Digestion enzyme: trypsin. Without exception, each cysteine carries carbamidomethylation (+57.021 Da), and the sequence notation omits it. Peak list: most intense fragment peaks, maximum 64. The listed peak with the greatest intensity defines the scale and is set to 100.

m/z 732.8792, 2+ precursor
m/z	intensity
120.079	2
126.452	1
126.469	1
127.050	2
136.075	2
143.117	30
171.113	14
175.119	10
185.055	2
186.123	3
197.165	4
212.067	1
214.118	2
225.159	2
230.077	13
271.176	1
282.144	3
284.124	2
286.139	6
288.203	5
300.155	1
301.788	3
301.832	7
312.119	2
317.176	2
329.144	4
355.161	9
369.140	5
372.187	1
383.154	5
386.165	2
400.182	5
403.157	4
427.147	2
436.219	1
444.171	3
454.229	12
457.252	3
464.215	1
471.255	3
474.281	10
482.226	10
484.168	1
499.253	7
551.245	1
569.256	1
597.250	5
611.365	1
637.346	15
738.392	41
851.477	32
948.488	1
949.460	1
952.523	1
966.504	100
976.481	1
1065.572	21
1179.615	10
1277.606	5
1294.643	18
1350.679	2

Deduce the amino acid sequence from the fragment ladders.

The 2+ precursor at m/z 732.8792 corresponds to a neutral mass of 1463.744 Da.

y series (read from the C-terminus; start 19.018, water plus a proton):
y1 175.119: +156.101 = R
y2 288.203: +113.084 = L/I
y3 474.281: +186.078 = W
y4 637.346: +163.065 = Y
y5 738.392: +101.046 = T
y6 851.477: +113.085 = L/I
y7 966.504: +115.027 = D
y8 1065.572: +99.068 = V
y9 1179.615: +114.043 = N
y10 1294.643: +115.028 = D
Whole peptide (MH+) minus the last y ion: 170.11 = perhaps A + V, or G + L/I (order unknown)

Beginning at a proton (1.007), read the b ions from the N-terminus:
b2 171.113: +170.106 = perhaps A + V, or G + L/I (order unknown)
b3 286.139: +115.026 = D
b4 400.182: +114.043 = N
b5 499.253: +99.071 = V

Combined: <gap 170.106>DNVDLTYWLR. These steps give only the mass of each gap. Each L may be isoleucine.

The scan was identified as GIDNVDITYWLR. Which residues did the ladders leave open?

170.106: GI, 170.106 by calculation
Total: 1463.741 Da calculated, 1463.744 Da from the precursor.

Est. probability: 99%
Identified fragments: immonium Y at 136.075; a2 at 143.117; b2 at 171.113; y1 at 175.119; int. NV-CO at 186.123; int. NV at 214.118; int. DN at 230.077; y2-NH3 at 271.176; b3 at 286.139; y2 at 288.203; int. DNV at 329.144; a4 at 372.187; b4-NH3 at 383.154; b4 at 400.182; int. DNVD at 444.171; y3-NH3 at 457.252; a5 at 471.255; y3 at 474.281; b5-NH3 at 482.226; b5 at 499.253; b6-NH3 at 597.250; y4 at 637.346; y5 at 738.392; y6 at 851.477; y7-H2O at 948.488; y7 at 966.504; y8 at 1065.572; y9 at 1179.615; y10-NH3 at 1277.606; y10 at 1294.643